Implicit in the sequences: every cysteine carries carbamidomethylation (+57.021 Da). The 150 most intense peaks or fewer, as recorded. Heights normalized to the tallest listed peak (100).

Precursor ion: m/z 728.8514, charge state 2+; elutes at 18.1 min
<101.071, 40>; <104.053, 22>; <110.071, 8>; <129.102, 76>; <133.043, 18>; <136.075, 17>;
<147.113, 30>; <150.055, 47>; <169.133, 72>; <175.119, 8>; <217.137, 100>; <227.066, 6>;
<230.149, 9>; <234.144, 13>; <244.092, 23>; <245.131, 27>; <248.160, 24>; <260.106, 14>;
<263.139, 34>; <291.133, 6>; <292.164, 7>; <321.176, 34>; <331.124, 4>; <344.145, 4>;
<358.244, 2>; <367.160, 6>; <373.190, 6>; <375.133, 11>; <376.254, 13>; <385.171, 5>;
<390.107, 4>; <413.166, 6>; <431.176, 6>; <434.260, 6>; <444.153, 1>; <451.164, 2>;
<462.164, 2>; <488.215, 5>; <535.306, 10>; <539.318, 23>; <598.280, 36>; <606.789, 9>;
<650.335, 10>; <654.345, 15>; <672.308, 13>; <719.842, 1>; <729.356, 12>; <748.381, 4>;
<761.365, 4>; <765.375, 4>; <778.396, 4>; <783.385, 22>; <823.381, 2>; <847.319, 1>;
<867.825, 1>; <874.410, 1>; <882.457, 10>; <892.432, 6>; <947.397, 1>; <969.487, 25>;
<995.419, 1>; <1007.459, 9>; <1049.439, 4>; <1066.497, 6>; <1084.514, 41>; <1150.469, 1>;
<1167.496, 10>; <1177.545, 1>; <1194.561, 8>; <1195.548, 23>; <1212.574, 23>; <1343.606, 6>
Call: IMQDSVEDYKTK (near certain)
Modifications: none; Formula: C62H101N15O23S; Precursor mass error: -2.3 ppm; Explained intensity: 66%; Bond coverage: 11 of 11; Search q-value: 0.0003; Organism: Bos taurus; Residues whose order the peaks leave open: none
Interpreted peaks:
217.137: a2
129.102: y1-H2O
1084.514: y9
101.071: Imm-Q
598.280: y10-NH3++
147.113: y1
245.131: b2
969.487: y8
248.160: y2
539.318: y4
1195.548: y10-NH3
1212.574: y10
244.092: internal-QD
104.053: Imm-M
783.385: y6
136.075: Imm-Y
654.345: y5
260.106: internal-MQ
672.308: y11++
376.254: y3
375.133: internal-MQD
882.457: y7
606.789: y10++
230.149: y2-H2O
1194.561: y10-H2O
292.164: internal-YK
431.176: internal-DSVE
373.190: b3
1066.497: y9-H2O
1343.606: y11
488.215: b4
765.375: y6-H2O
331.124: internal-QDS
344.145: internal-VED
358.244: y3-H2O
462.164: internal-MQDS
719.842: precursor-H2O++

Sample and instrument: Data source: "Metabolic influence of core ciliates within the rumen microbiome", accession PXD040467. This one is from Bos taurus. The sample: material: rumen fluid; extract: SDS lysate, in-gel tryptic digest. Cleaved with trypsin. MS instrument: Q Exactive HF.